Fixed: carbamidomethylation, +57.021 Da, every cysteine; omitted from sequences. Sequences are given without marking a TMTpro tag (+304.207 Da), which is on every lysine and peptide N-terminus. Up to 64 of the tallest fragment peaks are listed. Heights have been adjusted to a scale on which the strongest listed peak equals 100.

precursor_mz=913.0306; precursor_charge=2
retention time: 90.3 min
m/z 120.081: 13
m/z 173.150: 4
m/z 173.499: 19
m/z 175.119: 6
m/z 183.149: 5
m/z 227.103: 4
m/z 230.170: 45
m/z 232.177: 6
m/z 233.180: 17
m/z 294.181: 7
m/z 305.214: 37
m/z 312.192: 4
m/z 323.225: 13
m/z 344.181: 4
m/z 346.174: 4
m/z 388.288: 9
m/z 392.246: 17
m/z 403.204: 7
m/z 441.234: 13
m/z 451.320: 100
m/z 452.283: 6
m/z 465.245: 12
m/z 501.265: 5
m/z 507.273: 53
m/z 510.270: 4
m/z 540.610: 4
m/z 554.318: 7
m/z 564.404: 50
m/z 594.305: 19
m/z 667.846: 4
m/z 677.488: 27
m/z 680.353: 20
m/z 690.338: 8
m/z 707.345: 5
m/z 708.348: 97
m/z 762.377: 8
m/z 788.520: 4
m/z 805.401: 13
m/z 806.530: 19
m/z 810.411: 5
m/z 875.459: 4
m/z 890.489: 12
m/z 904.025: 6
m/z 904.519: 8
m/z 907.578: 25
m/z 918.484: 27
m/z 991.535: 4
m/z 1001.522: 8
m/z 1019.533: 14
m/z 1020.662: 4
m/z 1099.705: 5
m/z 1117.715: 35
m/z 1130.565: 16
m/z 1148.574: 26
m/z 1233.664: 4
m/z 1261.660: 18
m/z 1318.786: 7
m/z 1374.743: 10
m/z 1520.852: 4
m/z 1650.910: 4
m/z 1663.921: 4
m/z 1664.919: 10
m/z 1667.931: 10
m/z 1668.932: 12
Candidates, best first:
1) SDSNPLTEILK | 99%
Calculated mass: 1824.0490 Da
Precursor mass error: -1.3 ppm
Intensity explained: 74%
Backbone bonds with an ion: 10 of 10
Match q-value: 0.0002
Residues the ladder does not order: none
Interpreted peaks:
451.320 → y1
564.404 → y2
677.488 → y3
806.530 → y4
907.578 → y5
1020.662 → y6
1117.715 → y7
1318.786 → y9
392.246 → b1
507.273 → b2
594.305 → b3
708.348 → b4
805.401 → b5
918.484 → b6
1019.533 → b7
1148.574 → b8
1261.660 → b9
1374.743 → b10
788.520 → y4-H2O
1099.705 → y7-H2O
690.338 → b4-H2O
1001.522 → b7-H2O
1130.565 → b8-H2O
680.353 → a4
890.489 → a6
991.535 → a7
1233.664 → a9
904.025 → p-H2O(2+)
904.519 → p-NH3(2+)
294.181 → int PLT-H2O
312.192 → int PLT
344.181 → int LTE
441.234 → int PLTE
554.318 → int PLTEI
305.214 → intact tag

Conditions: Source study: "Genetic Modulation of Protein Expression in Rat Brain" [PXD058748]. This one is from Rattus norvegicus. The sample: material: whole brain. enzyme=trypsin. Spectra were recorded on Orbitrap Fusion using HCD fragmentation.